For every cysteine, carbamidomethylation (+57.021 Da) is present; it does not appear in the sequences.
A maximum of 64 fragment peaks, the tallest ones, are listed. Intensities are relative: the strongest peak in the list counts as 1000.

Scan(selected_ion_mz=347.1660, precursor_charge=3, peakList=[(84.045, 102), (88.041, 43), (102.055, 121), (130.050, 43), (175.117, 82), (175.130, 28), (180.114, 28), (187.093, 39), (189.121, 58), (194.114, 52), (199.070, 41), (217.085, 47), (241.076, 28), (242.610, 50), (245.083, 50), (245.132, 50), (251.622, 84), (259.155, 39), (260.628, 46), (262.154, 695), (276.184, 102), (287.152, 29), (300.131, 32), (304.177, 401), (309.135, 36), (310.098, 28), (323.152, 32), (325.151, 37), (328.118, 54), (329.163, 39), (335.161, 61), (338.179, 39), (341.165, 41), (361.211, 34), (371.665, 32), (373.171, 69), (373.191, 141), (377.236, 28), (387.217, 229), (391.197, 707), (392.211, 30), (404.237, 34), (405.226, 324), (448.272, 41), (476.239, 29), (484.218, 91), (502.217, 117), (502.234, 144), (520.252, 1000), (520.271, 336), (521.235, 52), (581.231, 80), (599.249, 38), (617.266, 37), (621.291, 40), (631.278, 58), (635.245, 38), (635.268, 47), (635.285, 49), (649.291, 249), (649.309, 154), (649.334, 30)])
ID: RFTDEESR
Assignment confidence: 0.98
Mods: none | Chemical formula: C42H66N14O17 | Mass error: +3.0 ppm | Intensity explained: 68% | Bonds covered: 6 of 7 | From protein: Bcl-2-associated transcription factor 1 (BCLAF1, Q9NYF8) | Order not fixed by the main ion series: R1-F2
Interpreted peaks: 84.045 = imm E-18, 88.041 = imm D, 102.055 = imm E, 175.117 = y1, 187.093 = y3-18^2, 194.114 = b3-18^2, 251.622 = b4-18^2, 260.628 = b4^2, 262.154 = y2, 276.184 = a2, 287.152 = b2-17, 304.177 = b2, 309.135 = y5-18^2, 325.151 = b5^2, 341.165 = precursor-18^3, 377.236 = a3, 387.217 = b3-18, 391.197 = y3, 405.226 = b3, 502.234 = b4-18, 520.252 = b4, 631.278 = b5-18, 635.268 = y5, 649.291 = b5

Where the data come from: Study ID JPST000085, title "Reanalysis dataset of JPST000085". This sample is of Homo sapiens origin. Sample conditions: strain: 585A1 induced pluripotent stem cell line; material: cells. Protease for the digest: trypsin. What were the spectra measured on? TripleTOF 5600.